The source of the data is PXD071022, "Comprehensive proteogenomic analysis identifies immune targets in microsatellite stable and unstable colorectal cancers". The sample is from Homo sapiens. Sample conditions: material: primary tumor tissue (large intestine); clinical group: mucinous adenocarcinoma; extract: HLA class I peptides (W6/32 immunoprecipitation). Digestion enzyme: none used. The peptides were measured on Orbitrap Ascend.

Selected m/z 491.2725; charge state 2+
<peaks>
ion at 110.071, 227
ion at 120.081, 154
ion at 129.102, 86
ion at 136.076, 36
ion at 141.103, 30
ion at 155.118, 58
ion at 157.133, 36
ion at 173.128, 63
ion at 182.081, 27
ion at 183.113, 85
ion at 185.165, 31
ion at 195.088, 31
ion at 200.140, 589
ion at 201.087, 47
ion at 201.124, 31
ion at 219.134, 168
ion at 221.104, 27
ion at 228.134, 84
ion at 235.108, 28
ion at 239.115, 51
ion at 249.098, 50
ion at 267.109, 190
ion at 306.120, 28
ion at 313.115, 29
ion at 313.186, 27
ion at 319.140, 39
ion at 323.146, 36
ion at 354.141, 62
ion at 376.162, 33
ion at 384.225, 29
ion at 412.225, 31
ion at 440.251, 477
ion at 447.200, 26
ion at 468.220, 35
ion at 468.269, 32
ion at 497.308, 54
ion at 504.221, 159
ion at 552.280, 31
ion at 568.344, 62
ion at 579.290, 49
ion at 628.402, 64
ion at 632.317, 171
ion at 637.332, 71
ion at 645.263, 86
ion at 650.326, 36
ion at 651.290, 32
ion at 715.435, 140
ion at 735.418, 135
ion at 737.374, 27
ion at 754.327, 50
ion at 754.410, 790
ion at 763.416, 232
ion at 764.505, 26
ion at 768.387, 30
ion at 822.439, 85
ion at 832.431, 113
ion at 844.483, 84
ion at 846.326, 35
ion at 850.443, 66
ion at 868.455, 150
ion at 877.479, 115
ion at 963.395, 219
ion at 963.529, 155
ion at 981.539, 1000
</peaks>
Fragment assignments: y2+ (219.134) | y6+ (628.402) | y7+ (715.435) | y8+ (844.483) | b2+ (267.109) | b3+ (354.141) | b5+ (579.290) | b6+ (650.326) | b7+ (763.416) | b8+ (850.443) | y2-H2O+ (201.124) | b2-H2O+ (249.098) | b6-H2O+ (632.317) | b8-H2O+ (832.431) | a2+ (239.115) | a7+ (735.418) | precursor+ (981.539) | int SPK (313.186) | int SPKA (384.225) | int PKALS (497.308) | imm H (110.071)
Putative IDs:
- HESPKALSI | very strong, 99%
PTMs: none; Elemental formula: C43H72N12O14; Monoisotopic mass: 980.5291 Da; Error: +1.4 ppm; Backbone bonds with an ion: 7 of 8; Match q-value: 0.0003; Protein match: Zinc finger protein 40 (HIVEP1, P15822); Position in protein: 477-485; Organism: Homo sapiens; Neutral mass: 980.530 Da; Order taken from the database: P4-K5